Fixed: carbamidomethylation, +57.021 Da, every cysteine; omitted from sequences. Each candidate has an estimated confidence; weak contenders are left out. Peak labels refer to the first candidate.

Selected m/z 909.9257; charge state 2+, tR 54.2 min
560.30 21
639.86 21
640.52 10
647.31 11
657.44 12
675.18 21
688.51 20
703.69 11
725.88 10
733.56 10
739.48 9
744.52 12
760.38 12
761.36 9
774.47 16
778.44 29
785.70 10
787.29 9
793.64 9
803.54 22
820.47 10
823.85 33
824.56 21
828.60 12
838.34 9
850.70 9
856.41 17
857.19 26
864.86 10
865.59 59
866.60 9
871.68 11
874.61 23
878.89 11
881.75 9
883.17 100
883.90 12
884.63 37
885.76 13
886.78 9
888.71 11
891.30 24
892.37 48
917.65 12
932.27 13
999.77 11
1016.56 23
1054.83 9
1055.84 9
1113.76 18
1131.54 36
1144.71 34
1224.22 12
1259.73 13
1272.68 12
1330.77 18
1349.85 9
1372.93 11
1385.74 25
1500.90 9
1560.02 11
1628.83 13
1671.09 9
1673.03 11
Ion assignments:
560.30 b5
657.44 y6-H2O
675.18 y6
688.51 b6
803.54 y7 or b7
884.63 b8-H2O
885.76 b8-H2O isotope
917.65 y8
1016.56 y9 or b9
1131.54 y10
1144.71 b10
1259.73 y11
1272.68 b11
1372.93 y12
1385.74 b12
1500.90 b13
1628.83 b14
Ranking:
1) MSDLLQDVNQQLDQTA	firm, 99%
Modified residues: none | Elemental formula: C74H123N21O30S | Bond coverage: 9 of 15 | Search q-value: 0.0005 | Protein: Protein YukE (yukE, C0SP85) | Location: 66-81 | Cleavage: one end was not made by the enzyme | Order not fixed by the main ion series: M1-L4, D7-V8, N9-Q10, T15-A16

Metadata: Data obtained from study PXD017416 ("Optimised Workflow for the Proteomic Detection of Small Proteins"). The origin of the sample is Bacillus subtilis subsp. subtilis str. 168. The peptides result from digestion with trypsin. How were the ions fragmented? By CID. Fragment tolerance: 0.5 m/z.